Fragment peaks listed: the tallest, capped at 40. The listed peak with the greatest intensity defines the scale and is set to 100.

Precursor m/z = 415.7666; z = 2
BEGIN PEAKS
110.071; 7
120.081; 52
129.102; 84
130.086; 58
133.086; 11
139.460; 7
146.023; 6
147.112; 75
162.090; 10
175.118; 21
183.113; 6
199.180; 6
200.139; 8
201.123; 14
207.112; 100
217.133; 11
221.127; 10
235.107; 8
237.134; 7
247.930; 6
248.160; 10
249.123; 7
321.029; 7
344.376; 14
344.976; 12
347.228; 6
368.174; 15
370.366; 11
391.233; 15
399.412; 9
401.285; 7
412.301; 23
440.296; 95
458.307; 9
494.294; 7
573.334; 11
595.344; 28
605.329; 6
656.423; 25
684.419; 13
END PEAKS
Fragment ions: none
Rank 1: unidentified
Observed mass: 829.519 Da

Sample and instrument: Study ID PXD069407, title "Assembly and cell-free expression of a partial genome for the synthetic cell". Sample details: material: cell-free expression reaction (PURE system); time: 16 h at 37 °C; extract: tryptic digest. Proteins were proteolysed with trypsin. Data were collected on Q Exactive.